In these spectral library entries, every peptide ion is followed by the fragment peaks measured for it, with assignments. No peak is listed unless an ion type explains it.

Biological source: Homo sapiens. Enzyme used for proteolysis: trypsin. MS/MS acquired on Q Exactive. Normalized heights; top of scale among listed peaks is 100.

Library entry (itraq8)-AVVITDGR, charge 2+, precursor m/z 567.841
    (112.09,5) (imm. R-NH3)
    (158.09,9) (y1-NH3)
    (175.12,22) (y1)
    (215.11,7) (y2-NH3)
    (232.14,100) (y2)
    (347.17,15) (y3)
    (376.25,35) (b1)
    (475.32,18) (b2)
    (574.38,12) (b3)
    (660.37,7) (y6)
    (759.44,8) (y7)
Match confidence: confident, 99%

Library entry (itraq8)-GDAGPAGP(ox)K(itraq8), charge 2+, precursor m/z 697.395
    (305.21,18) (whole tag)
    (362.23,28) (b1)
    (477.26,100) (b2)
    (548.29,30) (b3)
    (564.36,25) (y2)
    (605.32,50) (b4)
    (621.38,20) (y3)
    (688.39,15) (precursor-H2O^2)
    (745.41,19) (a6)
    (773.40,27) (b6)
    (789.47,13) (y5)
    (830.43,27) (b7)
    (917.53,17) (y7)
Match confidence: fairly confident, 90%

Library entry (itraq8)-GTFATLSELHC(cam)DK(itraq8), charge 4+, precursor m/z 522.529
    (110.07,100) (imm. H)
    (217.08,8) (int. SE)
    (251.15,10) (int. LH)
    (305.21,10) (whole tag)
    (362.23,31) (b1)
    (432.22,30) (y4^2)
    (435.28,8) (a2)
    (445.27,40) (b2-H2O)
    (451.31,30) (y1)
    (463.28,36) (b2)
    (488.76,8) (y5^2)
    (566.34,19) (y2)
    (582.35,11) (a3)
    (592.33,11) (b3-H2O)
    (596.80,15) (y7^2)
    (610.35,31) (b3)
    (681.38,15) (b4)
    (726.37,34) (y3)
    (764.42,10) (b5-H2O)
    (863.43,14) (y4)
Match confidence: confident, 99%